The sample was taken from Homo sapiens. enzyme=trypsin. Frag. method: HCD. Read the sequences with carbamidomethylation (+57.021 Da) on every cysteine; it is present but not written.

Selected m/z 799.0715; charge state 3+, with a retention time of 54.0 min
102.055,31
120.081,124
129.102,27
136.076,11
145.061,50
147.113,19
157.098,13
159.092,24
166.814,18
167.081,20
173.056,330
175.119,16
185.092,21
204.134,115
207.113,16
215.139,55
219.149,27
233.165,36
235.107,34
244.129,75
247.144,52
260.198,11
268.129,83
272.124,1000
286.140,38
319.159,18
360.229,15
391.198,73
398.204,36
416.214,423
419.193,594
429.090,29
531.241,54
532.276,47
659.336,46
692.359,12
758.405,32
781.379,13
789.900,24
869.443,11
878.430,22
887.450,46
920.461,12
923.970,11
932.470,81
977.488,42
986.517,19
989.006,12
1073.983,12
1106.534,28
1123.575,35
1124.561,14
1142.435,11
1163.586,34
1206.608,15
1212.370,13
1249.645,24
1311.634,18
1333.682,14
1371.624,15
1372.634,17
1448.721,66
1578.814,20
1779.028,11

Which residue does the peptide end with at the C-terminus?
Residue: lysine (K).

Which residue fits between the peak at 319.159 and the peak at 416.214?
The spacing of 97.055 matches proline (P), whose residue mass is 97.053.

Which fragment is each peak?
272.12 (b2+) | 419.19 (b3+) | 416.21 (y4+) | 173.06 (b1+) | 120.08 (imm. F) | 204.13 (y2+) | 268.13 (int. PST-H2O) | 932.47 (y18++) | 244.13 (a2+) | 391.20 (a3+) | 531.24 (y5+) | 247.14 (int. VF) | 145.06 (a1+) | 532.28 (b4+) | 659.34 (y6+) | 887.45 (y8+) | 286.14 (int. PST) | 398.20 (y4-H2O+) | 1123.58 (y10+) | 758.41 (y7+) | 102.06 (imm. E) | 219.15 (int. VF-CO) | 129.10 (y1-H2O+) | 789.90 (y15++) | 185.09 (int. PS) | 167.08 (int. PS-H2O) | 986.52 (y9+) | 147.11 (y1+) | 319.16 (y3+) | 1311.63 (y12+) | 360.23 (int. VFL) | 157.10 (int. PS-CO) | 989.01 (y19++) | 869.44 (y8-H2O+)

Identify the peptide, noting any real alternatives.
(carb)-EVFLPSTPGLGMHVEVKDPDGK [near certain]

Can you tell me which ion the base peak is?
You are looking at b2+ at m/z 272.124, which corresponds to the first 2 residues (EV), charge 1+.

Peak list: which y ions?
y1, y2, y3, y4, y5, y6, y7, y8, y9, y10, y12, y15, y18 and y19.